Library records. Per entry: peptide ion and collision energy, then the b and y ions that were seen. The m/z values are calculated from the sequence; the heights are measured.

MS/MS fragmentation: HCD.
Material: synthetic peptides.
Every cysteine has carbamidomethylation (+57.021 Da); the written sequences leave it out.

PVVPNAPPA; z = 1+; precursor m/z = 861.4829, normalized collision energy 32
(187.108 114) y2,
(197.128 157) b2,
(284.160 1000) y3,
(296.197 122) b3,
(355.198 105) y4,
(393.250 34) b4,
(469.241 5) y5,
(507.293 34) b5,
(566.293 238) y6,
(578.330 213) b6,
(665.362 29) y7,
(675.382 27) b7

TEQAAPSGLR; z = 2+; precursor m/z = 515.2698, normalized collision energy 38
(175.119 169) y1,
(231.098 287) b2,
(265.158 256) y5++,
(288.203 16) y2,
(300.677 24) y6++,
(345.224 57) y3,
(359.156 156) b3,
(430.193 67) b4,
(432.257 100) y4,
(501.230 10) b5,
(529.309 1000) y5,
(600.346 497) y6,
(671.383 632) y7,
(799.442 427) y8,
(928.485 10) y9

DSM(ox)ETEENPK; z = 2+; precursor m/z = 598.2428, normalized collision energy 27
(203.066 106) b2,
(244.166 422) y2,
(350.102 273) b3,
(358.208 202) y3,
(479.144 128) b4,
(487.251 213) y4,
(497.213 634) y8++,
(540.729 106) y9++,
(616.294 440) y5,
(717.341 1000) y6,
(846.384 875) y7,
(993.419 150) y8

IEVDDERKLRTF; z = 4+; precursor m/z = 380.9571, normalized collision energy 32
(166.086 90) y1,
(243.134 63) b2,
(267.134 37) y2,
(274.177 10) y6+++,
(317.191 30) y7+++,
(332.711 10) y5++,
(355.533 27) y8+++,
(393.875 29) y9+++,
(410.761 153) y6++,
(423.235 65) y3,
(426.898 19) y10+++,
(475.283 661) y7++,
(532.796 306) y8++,
(536.319 69) y4,
(590.309 1000) y9++,
(639.844 126) y10++,
(664.414 45) y5

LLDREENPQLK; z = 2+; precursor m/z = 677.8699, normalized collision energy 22
(147.113 584) y1,
(260.197 565) y2,
(485.308 737) y4,
(507.272 713) y8++,
(548.275 903) b9++,
(599.351 313) y5,
(604.817 834) b10++,
(756.389 375) b6,
(870.432 920) b7,
(1095.543 1000) b9,
(1208.627 594) b10

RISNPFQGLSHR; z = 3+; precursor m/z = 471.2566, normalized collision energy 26
(156.593 2) y2++,
(175.119 20) y1,
(200.109 9) y3++,
(236.137 2) b4++,
(256.651 9) y4++,
(270.192 2) b2,
(284.664 76) b5++,
(285.161 45) y5++,
(312.178 15) y2,
(349.191 19) y6++,
(357.224 5) b3,
(358.198 34) b6++,
(399.210 75) y3,
(422.227 11) b7++,
(422.725 3) y7++,
(450.738 27) b8++,
(471.267 1000) b4,
(507.280 3) b9++,
(512.294 36) y4,
(568.320 13) b5,
(569.315 301) y5,
(628.331 2) y11++,
(697.374 300) y6,
(715.389 101) b6,
(843.447 14) b7,
(844.442 26) y7,
(900.469 27) b8,
(941.495 2) y8

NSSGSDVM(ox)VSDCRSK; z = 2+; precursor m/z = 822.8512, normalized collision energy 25
(202.082 274) b2,
(548.195 258) b6,
(549.258 312) y9++,
(550.277 894) y4,
(678.798 556) y12++,
(722.314 803) y13++,
(752.336 1000) y6,
(765.830 565) y14++,
(998.439 674) y8,
(1095.426 552) b11,
(1097.508 567) y9,
(1356.588 429) y12

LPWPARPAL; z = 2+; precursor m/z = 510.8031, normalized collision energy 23
(132.102 10) y1,
(211.144 225) b2,
(300.192 17) y3,
(312.695 13) y6++,
(397.223 488) b3,
(405.735 450) y7++,
(445.256 18) b8++,
(454.261 791) y8++,
(456.293 9) y4,
(494.276 9) b4,
(527.330 42) y5,
(624.383 1000) y6,
(721.414 18) b6,
(810.462 441) y7,
(907.515 43) y8

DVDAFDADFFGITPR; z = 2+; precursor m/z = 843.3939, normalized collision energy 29
(175.119 59) y1,
(215.103 452) b2,
(272.172 405) y2,
(330.130 1000) b3,
(373.219 953) y3,
(401.167 619) b4,
(419.235 2) y7++,
(486.303 67) y4,
(543.325 441) y5,
(548.235 121) b5,
(643.314 15) y11++,
(663.262 57) b6,
(690.393 283) y6,
(734.299 55) b7,
(837.462 263) y7,
(849.326 43) b8,
(952.489 327) y8,
(996.395 38) b9,
(1023.526 329) y9,
(1138.553 688) y10,
(1143.463 16) b10,
(1200.484 22) b11,
(1285.621 410) y11,
(1313.568 11) b12,
(1356.658 92) y12,
(1414.616 4) b13,
(1471.685 115) y13